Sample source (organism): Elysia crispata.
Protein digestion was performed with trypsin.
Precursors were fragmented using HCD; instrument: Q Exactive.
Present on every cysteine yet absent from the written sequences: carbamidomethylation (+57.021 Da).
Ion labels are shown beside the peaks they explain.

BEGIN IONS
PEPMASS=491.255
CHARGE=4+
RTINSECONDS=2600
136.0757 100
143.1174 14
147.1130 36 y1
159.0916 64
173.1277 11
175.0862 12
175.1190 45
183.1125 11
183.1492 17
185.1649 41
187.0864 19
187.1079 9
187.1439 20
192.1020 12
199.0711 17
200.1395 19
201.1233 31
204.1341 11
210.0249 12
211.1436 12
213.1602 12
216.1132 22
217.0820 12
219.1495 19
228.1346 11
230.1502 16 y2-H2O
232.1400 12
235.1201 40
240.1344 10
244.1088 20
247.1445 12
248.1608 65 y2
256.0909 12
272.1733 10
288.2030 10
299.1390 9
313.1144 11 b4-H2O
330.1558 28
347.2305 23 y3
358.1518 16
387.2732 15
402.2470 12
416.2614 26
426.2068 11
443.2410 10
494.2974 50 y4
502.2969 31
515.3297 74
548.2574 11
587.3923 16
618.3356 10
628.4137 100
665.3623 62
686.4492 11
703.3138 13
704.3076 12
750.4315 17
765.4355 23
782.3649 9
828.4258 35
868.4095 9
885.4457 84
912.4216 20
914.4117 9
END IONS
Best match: GGTDIPHFKEDTGIFVTK
Certainty: 90%
Elemental formula: C89H136N22O28; Share of listed intensity explained: 13%; Cleavages seen: 4 of 17; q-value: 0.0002; Protein match: PDZ domain-containing protein (RRG08_022230, A0AAE0ZQC8); Residues: 30-47